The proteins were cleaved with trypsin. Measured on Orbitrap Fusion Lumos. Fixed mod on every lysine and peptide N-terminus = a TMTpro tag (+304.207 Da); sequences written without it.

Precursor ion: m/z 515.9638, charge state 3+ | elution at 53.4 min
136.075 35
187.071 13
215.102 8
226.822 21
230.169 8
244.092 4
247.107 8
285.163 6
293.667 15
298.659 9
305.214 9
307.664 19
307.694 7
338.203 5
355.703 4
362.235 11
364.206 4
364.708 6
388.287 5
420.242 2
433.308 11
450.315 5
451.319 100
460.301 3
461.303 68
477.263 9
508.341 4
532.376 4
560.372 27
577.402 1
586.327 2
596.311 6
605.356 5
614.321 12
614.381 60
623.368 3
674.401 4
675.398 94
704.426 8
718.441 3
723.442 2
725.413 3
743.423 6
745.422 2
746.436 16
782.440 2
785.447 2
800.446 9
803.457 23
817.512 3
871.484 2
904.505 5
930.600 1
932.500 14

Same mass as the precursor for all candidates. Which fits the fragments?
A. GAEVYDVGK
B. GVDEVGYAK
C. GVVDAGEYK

GVVDAGEYK, labeled C. b and y ions that find a matching peak: 3 for A, 3 for B and 13 for C.

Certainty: 99%
Assignments:
y1 +K: 451.319
y2 +Y: 614.381
y2^2: 307.694
y3 +E: 743.423
y4 +G: 800.446
y5 +A: 871.484
b1 +G: 362.235
b2 +V: 461.303
b3 +V: 560.372
b4 +D: 675.398
b5 +A: 746.436
b6 +G: 803.457
b7 +E: 932.500
y3-18: 725.413
y4-18: 782.440
b6-18: 785.447
a2: 433.308
a3: 532.376
a5: 718.441
a7: 904.505
int(DA): 187.071
int(VD): 215.102
int(DAG): 244.092
imm Y: 136.075
tag ion: 305.214